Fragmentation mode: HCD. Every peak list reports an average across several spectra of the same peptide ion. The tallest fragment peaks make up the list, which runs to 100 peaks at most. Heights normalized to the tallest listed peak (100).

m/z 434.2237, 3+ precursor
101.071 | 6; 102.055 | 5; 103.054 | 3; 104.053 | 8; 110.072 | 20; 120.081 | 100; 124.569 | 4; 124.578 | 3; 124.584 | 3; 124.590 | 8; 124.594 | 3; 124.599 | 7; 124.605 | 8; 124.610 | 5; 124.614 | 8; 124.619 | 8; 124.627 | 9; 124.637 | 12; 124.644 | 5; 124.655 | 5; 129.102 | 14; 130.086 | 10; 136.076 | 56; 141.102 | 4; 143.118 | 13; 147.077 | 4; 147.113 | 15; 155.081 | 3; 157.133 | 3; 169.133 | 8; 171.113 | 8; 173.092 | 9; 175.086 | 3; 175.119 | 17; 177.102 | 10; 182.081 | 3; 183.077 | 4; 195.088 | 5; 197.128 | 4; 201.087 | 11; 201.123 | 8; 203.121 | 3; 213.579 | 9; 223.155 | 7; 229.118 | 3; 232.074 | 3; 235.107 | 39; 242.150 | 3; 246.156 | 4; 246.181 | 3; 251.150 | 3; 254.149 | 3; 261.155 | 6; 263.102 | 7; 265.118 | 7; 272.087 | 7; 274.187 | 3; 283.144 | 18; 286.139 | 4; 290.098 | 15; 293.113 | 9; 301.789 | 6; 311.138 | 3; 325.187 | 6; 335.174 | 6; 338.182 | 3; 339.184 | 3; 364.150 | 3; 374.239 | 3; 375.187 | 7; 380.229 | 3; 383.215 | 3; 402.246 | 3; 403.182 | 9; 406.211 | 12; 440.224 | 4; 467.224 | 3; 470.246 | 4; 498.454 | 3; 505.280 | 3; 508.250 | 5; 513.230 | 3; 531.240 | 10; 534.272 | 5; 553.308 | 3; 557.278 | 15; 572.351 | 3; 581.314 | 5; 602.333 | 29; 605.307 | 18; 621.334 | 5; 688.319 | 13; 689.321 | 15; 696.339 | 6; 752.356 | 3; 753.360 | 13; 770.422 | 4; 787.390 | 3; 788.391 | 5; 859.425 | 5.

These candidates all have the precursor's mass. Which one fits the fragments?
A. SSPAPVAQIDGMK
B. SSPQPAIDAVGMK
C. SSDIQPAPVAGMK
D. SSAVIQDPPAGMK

Answer: C
In terms of matched b and y ions, the counts are 3 for A, 3 for B, 9 for C and 3 for D.

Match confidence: 99%
Peak identities:
147.113: y1
335.174: y3
406.211: y4
505.280: y5
602.333: y6
770.422: y8
290.098: b3
403.182: b4
531.240: b5
129.102: y1-H2O
130.086: y1-NH3
272.087: b3-H2O
513.230: b5-H2O
147.077: a2
375.187: a4
101.071: immonium Q
104.053: immonium M